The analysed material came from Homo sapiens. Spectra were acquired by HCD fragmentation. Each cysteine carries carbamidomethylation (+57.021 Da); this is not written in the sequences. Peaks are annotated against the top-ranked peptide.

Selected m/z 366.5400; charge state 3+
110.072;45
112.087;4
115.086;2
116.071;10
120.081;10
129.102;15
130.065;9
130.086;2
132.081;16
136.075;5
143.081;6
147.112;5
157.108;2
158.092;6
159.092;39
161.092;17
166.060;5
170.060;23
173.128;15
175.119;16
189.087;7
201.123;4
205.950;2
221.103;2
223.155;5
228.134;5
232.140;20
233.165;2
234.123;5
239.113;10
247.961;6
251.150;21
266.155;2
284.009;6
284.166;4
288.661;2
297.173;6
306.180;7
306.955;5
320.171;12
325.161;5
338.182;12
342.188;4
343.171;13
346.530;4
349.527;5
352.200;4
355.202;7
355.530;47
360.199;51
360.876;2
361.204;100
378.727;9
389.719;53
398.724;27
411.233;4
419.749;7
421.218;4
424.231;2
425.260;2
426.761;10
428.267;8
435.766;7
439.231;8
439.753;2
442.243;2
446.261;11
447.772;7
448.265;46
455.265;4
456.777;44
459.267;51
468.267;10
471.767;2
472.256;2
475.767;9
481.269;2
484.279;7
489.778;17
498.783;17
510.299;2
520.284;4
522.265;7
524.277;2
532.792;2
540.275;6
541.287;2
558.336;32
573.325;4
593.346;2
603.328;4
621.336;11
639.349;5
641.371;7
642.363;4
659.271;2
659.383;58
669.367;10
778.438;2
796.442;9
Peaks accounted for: 659.383 -> y6+, 389.719 -> y7-H2O++, 459.267 -> y4+, 360.199 -> y3+, 110.072 -> imm H, 558.336 -> y5+, 398.724 -> y7++, 251.150 -> int LH, 232.140 -> y2+, 161.092 -> a2+, 489.778 -> y9-H2O++, 498.783 -> y9++, 175.119 -> y1+, 173.128 -> int SL-CO, 343.171 -> y3-NH3+, 338.182 -> int SLH, 320.171 -> int SLH-H2O, 621.336 -> b6-H2O+, 446.261 -> y8-H2O++, 239.113 -> int HT, 796.442 -> y7+, 439.231 -> b4+, 189.087 -> b2+, 522.265 -> b5-H2O+, 641.371 -> y6-H2O+, 540.275 -> b5+, 158.092 -> y1-NH3+, 223.155 -> int LH-CO, 228.134 -> int VQ, 639.349 -> b6+, 342.188 -> y3-H2O+, 352.200 -> int LHT, 421.218 -> b4-H2O+, 112.087 -> imm R-NH3, 411.233 -> a4+, 201.123 -> int SL, 455.265 -> y8++, 642.363 -> y6-NH3+, 442.243 -> y4-NH3+, 157.108 -> y1-H2O+, 778.438 -> y7-H2O+, 221.103 -> int HT-H2O
What it could be:
1. TSLHTVVQGR, 0.99
Calculated mass: 1096.5989 Da
Precursor error: -0.7 ppm
Cleavages seen: 9 of 9
From protein: F-box only protein 42 (FBXO42, Q6P3S6)
Residues: 676-685
Organism: Homo sapiens
Observed mass: 1096.598 Da
Stretches of unproven order: none